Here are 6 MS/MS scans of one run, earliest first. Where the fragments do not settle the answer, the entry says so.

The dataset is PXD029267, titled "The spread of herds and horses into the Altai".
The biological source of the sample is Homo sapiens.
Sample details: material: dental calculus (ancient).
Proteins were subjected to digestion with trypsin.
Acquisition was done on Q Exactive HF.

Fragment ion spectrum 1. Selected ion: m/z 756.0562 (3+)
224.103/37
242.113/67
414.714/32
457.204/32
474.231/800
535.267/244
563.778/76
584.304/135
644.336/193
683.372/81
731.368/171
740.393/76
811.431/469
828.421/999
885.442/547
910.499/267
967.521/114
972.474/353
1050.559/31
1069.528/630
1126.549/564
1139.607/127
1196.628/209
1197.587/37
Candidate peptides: not identified

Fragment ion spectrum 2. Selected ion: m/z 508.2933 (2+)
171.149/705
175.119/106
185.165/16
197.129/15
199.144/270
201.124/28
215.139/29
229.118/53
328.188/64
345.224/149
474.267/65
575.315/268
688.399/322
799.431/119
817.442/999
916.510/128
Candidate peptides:
- VVELTQ[+0.9840]GLR, 99%
Elemental formula: C44H78N12O15; Share of listed intensity explained: 100%; Backbone bonds with an ion: 7 of 8; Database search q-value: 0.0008; Taxon: Homo sapiens
Fragment matches:
mz,ion
175.119,y1
345.224,y3
474.267,y4
575.315,y5
688.399,y6
817.442,y7
916.510,y8
199.144,b2
328.188,b3
799.431,y7-H2O
171.149,a2
197.129,internal-LT-H2O
201.124,internal-VE-CO
215.139,internal-LT
229.118,internal-VE

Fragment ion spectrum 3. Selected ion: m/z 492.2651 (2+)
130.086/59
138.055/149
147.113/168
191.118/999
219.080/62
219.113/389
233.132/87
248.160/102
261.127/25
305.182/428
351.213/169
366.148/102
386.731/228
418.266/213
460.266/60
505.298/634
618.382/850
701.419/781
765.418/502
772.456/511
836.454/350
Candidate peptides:
- FAM[+15.9949]LSLGTK, 99%
Elemental formula: C44H74N10O13S; Share of listed intensity explained: 92%; Backbone bonds with an ion: 8 of 8; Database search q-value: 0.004
Fragment matches:
mz,ion
147.113,y1
248.160,y2
305.182,y3
418.266,y4
505.298,y5
618.382,y6
765.418,y7
836.454,y8
219.113,b2
366.148,b3
130.086,y1-NH3
701.419,y7-CH4SO
772.456,y8-CH4SO
191.118,a2
460.266,precursor-CH4SO^2+
219.080,internal-AM[+15.9949]
233.132,internal-M[+15.9949]L-CO
261.127,internal-M[+15.9949]L

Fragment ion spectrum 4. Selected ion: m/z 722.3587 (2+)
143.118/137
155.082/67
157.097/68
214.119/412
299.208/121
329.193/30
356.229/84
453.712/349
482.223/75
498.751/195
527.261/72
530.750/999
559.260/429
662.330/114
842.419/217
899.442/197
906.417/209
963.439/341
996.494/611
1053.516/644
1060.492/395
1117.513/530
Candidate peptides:
- GVGLGPGPM[+15.9949]GLM[+31.9898]GPR, 65%
- GVGLGPGP[+15.9949]MGLM[+31.9898]GPR, 20%
Taxon: Homo sapiens
Fragment matches, taking the likeliest candidate:
mz,ion
329.193,y3
662.330,y6
906.417,y8
453.712,y8^2+
963.439,y9
482.223,y9^2+
1060.492,y10
530.750,y10^2+
1117.513,y11
559.260,y11^2+
157.097,b2
214.119,b3
842.419,y8-CH4SO
899.442,y9-CH4SO
996.494,y10-CH4SO
498.751,y10-CH4SO^2+
1053.516,y11-CH4SO
527.261,y11-CH4SO^2+
155.082,internal-GP

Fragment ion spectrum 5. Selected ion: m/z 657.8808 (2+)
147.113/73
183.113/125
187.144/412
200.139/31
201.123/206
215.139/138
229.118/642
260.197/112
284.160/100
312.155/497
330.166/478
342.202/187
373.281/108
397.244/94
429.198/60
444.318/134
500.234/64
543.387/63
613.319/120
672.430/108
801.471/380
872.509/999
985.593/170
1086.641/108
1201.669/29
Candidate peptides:
- LDTLAQ[+0.9840]EVALLK, 99%
Elemental formula: C59H103N13O20; Share of listed intensity explained: 87%; Backbone bonds with an ion: 11 of 11; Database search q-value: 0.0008; Taxon: Homo sapiens
Fragment matches:
mz,ion
147.113,y1
260.197,y2
373.281,y3
444.318,y4
543.387,y5
672.430,y6
801.471,y7
872.509,y8
985.593,y9
1086.641,y10
1201.669,y11
229.118,b2
330.166,b3
312.155,b3-H2O
201.123,a2
187.144,internal-TL-CO
215.139,internal-TL
429.198,internal-AQ[+0.9840]EV

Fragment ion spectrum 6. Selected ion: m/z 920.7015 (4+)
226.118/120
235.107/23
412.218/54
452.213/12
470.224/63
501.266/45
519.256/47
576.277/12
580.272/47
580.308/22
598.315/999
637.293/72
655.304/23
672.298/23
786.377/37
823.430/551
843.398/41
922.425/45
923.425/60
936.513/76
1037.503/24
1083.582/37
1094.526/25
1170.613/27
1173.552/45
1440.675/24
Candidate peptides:
- TGDAGPVGPP[+15.9949]GPPGPP[+15.9949]GPPGPPSAGFDFSFLPQPPQEK, 25%
Fragment matches:
mz,ion
501.266,y4
598.315,y5
823.430,y7
412.218,y7^2+
936.513,y8
1083.582,y9
1170.613,y10
655.304,b8
922.425,b11
1173.552,b14
1440.675,b17
580.308,y5-H2O
580.272,b7-H2O
637.293,b8-H2O
226.118,internal-PQ
235.107,internal-FS
452.213,internal-PPQE
519.256,internal-PP[+15.9949]GPPG